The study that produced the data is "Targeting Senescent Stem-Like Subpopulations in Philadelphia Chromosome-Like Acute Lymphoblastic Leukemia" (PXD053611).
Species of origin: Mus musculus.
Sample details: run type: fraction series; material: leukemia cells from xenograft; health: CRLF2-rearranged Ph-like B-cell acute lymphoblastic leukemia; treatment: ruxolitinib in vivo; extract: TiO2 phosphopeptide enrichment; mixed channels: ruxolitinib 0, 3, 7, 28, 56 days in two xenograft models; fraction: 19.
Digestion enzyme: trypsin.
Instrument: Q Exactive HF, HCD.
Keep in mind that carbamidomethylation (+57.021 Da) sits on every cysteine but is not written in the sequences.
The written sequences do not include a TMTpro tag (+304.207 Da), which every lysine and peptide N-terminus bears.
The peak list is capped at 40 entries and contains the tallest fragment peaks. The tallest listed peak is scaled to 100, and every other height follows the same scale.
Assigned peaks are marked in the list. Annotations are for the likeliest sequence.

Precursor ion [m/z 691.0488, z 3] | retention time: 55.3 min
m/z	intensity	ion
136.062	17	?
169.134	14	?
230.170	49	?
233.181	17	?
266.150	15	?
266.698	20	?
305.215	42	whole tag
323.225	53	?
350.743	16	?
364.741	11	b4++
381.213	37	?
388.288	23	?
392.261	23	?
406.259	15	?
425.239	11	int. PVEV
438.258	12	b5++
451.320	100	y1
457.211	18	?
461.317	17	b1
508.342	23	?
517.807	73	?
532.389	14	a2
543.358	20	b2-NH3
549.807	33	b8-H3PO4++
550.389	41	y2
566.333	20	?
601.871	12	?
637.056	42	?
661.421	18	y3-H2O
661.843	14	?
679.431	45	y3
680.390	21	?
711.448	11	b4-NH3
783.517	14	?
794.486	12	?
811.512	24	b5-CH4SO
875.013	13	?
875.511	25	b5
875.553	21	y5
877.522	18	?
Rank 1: RVPAM(ox)PGS(ph)PVEVK (very strong)
Mods: oxidation on M5 and phosphorylation on S8
Formula: C76[13C]14H154N19[15N]4O27PS
Calculated monoisotopic mass: 2070.1194 Da
Mass error: +2.5 ppm
Share of listed intensity explained: 43%
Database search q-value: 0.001
Taxon: Mus musculus
Measured neutral mass: 2070.125 Da